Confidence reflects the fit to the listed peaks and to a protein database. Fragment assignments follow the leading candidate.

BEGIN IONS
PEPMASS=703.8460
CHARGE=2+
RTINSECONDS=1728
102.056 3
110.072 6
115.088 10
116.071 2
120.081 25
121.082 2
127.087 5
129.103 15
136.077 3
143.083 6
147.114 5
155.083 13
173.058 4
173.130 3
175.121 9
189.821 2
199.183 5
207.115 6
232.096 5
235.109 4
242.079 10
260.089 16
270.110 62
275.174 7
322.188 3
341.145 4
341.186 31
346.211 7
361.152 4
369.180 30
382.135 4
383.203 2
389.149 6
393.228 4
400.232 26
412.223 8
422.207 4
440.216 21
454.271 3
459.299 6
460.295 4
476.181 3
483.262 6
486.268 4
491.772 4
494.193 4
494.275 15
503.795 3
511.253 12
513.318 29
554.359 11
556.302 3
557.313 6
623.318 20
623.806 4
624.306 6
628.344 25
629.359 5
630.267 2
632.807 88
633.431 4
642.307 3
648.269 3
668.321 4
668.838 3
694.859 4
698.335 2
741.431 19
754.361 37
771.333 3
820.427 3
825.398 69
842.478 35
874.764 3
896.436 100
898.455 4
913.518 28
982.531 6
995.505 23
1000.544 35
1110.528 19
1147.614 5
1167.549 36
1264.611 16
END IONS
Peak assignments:
102.056,Imm-E
115.088,a2
120.081,Imm-F
127.087,PG-CO internal
143.083,b2
155.083,PG internal
175.121,y1
270.110,PGD internal
322.188,y2
369.180,PGDV internal
393.228,y3
440.216,y8-NH3^2+
483.262,a6
494.275,y4
511.253,b6
623.318,y5
623.806,y12-H2O^2+
624.306,y12-H2O^2+ iso1
632.807,y12^2+
668.321,y13^2+
754.361,y6
825.398,y7
896.436,y8
995.505,y9
1110.528,y10
1167.549,y11
1264.611,y12
Best hit: AAPGDVAAMETAFR
Chance of being right: 99%
Formula: C60H95N17O20S | Monoisotopic mass: 1405.6660 Da | Error: +8.1 ppm | Share of listed intensity explained: 58% | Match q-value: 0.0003 | Neutral mass: 1405.677 Da
Further peaks fit a co-eluting peptide: DGSFSATLDLPAGR [z=2] - b2 173.058, b3 260.089, y4 400.232, b5 494.193, y5 513.318, y6 628.344, y7 741.431, y8 842.478, y9 913.518, y10 1000.544, y11 1147.614

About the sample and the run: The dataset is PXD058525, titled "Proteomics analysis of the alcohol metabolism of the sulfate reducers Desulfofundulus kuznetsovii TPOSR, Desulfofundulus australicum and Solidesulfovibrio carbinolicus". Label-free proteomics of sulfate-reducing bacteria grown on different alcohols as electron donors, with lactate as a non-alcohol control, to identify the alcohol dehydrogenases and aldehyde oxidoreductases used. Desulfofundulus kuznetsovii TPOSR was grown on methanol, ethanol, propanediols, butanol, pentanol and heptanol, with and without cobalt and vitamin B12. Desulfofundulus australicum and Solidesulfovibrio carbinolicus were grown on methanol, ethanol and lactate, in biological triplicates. Cleavage enzyme: trypsin. Measured on Orbitrap Exploris 480 (HCD).